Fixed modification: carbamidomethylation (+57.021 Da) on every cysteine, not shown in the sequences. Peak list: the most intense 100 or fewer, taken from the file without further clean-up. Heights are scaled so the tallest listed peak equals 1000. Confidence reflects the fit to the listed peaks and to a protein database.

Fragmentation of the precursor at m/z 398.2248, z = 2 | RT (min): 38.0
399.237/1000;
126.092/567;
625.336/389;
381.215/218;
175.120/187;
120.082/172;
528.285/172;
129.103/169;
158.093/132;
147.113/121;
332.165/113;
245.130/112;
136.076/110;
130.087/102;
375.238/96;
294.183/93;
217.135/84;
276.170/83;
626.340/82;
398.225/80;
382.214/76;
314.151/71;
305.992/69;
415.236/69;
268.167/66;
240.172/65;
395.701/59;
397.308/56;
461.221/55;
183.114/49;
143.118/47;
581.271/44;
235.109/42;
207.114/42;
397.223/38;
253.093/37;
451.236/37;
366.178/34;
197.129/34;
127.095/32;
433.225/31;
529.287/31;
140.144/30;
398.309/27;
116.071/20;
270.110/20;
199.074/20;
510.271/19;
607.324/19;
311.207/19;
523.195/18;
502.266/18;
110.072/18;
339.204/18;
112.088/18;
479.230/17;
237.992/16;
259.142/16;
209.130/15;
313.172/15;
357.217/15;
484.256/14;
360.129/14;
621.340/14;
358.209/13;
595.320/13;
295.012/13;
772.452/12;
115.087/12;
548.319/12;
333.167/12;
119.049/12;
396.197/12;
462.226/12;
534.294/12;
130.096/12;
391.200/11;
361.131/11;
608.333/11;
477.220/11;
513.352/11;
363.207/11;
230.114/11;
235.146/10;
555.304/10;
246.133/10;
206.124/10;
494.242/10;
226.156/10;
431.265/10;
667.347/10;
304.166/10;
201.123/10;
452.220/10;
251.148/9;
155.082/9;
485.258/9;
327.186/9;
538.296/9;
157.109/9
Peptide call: [Acetyl]-KPFSFK
Estimated confidence: 0.90
Next best: K[Acetyl]PFSFK, probability 0.05
PTMs: acetylation on the N-terminus
Error: +3.0 ppm
Cleavages seen: 5 of 5
Fragment ions under the best match:
| m/z | ion |
|---|---|
| 120.08 | imm F |
| 129.10 | y1-H2O+ |
| 130.09 | y1-NH3+ |
| 143.12 | a1+ |
| 147.11 | y1+ |
| 240.17 | a2+ |
| 268.17 | b2+ |
| 276.17 | y2-H2O+ |
| 294.18 | y2+ |
| 304.17 | y5-H2O++ |
| 313.17 | y5++ |
| 363.21 | y3-H2O+ |
| 381.22 | y3+ |
| 398.23 | prec++ |
| 415.24 | b3+ |
| 479.23 | internal-PFSF |
| 484.26 | b4-H2O+ |
| 485.26 | b4-H2O+ M+1 |
| 502.27 | b4+ |
| 510.27 | y4-H2O+ |
| 528.29 | y4+ |
| 529.29 | y4+ M+1 |
| 607.32 | y5-H2O+ |
| 625.34 | y5+ |
| 626.34 | y5+ M+1 |

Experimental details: The origin of the sample is Homo sapiens. Enzymatic digestion was performed using trypsin. Fragmentation was carried out by HCD.